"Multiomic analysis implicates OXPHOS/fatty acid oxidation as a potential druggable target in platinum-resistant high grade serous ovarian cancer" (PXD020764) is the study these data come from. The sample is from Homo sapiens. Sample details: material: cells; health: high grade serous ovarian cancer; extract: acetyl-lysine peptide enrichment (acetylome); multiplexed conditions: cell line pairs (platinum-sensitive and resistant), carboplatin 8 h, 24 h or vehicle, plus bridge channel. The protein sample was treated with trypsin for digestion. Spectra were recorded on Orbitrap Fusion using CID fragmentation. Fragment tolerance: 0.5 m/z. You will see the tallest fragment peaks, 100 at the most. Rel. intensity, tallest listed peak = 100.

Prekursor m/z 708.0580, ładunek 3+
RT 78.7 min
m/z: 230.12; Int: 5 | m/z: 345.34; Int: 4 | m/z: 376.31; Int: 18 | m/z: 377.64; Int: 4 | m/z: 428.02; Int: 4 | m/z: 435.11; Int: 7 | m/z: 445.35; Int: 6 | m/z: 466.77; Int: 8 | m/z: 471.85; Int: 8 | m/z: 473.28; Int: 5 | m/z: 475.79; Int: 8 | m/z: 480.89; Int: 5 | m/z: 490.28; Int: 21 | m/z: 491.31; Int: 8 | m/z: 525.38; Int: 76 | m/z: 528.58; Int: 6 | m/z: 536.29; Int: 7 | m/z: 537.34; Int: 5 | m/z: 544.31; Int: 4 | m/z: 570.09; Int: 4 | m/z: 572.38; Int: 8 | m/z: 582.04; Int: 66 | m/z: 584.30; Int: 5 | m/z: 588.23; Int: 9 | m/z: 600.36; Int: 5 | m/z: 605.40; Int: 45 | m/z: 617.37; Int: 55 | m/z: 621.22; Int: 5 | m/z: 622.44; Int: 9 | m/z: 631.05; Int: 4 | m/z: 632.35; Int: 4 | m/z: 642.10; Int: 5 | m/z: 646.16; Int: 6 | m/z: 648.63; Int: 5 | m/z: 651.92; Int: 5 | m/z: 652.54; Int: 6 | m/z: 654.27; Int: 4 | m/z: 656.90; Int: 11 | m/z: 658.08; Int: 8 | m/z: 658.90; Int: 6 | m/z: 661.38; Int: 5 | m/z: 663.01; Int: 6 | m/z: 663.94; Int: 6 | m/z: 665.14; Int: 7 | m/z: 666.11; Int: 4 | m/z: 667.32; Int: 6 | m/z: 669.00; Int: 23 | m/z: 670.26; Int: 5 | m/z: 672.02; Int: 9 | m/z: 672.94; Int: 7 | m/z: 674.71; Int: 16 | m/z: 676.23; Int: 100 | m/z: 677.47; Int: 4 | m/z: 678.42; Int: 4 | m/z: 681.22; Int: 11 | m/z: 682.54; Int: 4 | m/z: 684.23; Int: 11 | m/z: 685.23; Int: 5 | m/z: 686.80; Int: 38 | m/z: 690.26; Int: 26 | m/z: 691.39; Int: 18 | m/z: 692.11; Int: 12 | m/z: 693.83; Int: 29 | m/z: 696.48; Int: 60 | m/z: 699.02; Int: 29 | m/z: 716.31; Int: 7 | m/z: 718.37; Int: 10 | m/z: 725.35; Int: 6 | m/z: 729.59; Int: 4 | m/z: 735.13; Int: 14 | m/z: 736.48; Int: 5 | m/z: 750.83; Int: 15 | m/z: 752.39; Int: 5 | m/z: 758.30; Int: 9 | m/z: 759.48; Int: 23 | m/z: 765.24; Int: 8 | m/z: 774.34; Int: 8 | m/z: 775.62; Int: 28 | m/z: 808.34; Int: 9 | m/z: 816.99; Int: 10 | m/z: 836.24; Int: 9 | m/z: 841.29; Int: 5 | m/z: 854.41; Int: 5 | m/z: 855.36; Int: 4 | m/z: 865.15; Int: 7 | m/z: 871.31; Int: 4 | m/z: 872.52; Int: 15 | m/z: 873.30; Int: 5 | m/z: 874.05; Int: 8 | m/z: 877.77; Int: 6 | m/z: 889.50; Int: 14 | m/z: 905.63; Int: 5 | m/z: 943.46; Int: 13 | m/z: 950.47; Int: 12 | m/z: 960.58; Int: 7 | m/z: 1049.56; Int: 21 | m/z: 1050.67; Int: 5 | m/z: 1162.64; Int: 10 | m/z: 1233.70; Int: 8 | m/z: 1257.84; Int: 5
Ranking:
  [TMT6plex]-DGK[Acetyl]YSQVLANGLDNK[TMT6plex] (confidence 99%)
Modifications: a TMT 6/10/11-plex tag on the N-terminus, acetylation on K3 and a TMT 6/10/11-plex tag on K15 | Theoretical neutral mass: 2121.1472 Da | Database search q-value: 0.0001 | Source protein: Small ribosomal subunit protein uS13 (RPS18, P62269) | Position in protein: 92-106 | Taxon: Homo sapiens | Neutral mass: 2121.152 Da
Peak assignments:
| m/z | ion |
|---|---|
| 345.34 | b1 |
| 376.31 | y1 |
| 473.28 | y2-NH3 |
| 475.79 | b6++ |
| 480.89 | y7++ |
| 490.28 | y2 |
| 491.31 | y2 M+1 |
| 525.38 | b7++ |
| 544.31 | a3 |
| 572.38 | b3 |
| 582.04 | b8++ |
| 605.40 | y3 |
| 617.37 | b9++ |
| 674.71 | b10++ |
| 693.83 | b11-H2O++ |
| 718.37 | y4 or b4-NH3 |
| 759.48 | b12++ |
| 816.99 | b13++ |
| 872.52 | y6-NH3 |
| 874.05 | b14++ |
| 889.50 | y6 |
| 950.47 | b6 |
| 960.58 | y7 |
| 1049.56 | b7 |
| 1050.67 | b7 M+1 |
| 1162.64 | b8 |
| 1233.70 | b9 |